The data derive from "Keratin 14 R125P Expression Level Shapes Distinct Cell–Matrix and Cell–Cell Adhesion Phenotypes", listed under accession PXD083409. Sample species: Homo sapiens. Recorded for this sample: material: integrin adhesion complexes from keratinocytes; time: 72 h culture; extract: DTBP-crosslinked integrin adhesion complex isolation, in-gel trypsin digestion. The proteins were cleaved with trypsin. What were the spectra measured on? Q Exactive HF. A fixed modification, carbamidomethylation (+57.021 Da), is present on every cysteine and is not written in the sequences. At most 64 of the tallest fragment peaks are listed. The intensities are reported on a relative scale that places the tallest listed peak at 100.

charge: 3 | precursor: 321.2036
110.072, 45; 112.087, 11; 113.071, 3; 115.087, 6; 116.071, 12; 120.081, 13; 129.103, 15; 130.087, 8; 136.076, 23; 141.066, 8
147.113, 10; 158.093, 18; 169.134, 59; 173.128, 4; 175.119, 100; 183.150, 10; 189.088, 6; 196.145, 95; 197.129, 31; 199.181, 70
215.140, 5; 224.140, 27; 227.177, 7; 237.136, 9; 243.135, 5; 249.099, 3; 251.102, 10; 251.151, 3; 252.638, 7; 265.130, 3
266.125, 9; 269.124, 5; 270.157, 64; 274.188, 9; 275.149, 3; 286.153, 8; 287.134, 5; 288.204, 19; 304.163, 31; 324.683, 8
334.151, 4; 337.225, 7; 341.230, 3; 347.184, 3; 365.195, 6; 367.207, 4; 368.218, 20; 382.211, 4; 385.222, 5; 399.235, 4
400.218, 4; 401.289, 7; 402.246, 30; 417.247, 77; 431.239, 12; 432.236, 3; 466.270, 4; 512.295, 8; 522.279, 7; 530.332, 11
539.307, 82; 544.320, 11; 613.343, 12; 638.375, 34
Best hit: LIPVHQVR [99%]
Modifications: none
Calculated monoisotopic mass: 960.5869 Da
Backbone bonds with an ion: 6 of 7
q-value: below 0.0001
Taxon: Homo sapiens
Order not fixed by the main ion series: none
Fragment annotation:
- imm. H, 110.072
- imm. R-NH3, 112.087
- y1-NH3, 158.093
- PV-CO internal, 169.134
- y1, 175.119
- PV internal, 197.129
- a2, 199.181
- b2, 227.177
- VH internal, 237.136
- HQ internal, 266.125
- y4²⁺, 270.157
- y2, 274.188
- VHQ internal, 365.195
- y6²⁺, 368.218
- y3-NH3, 385.222
- y3, 402.246
- y4-NH3, 522.279
- y4, 539.307
- y5, 638.375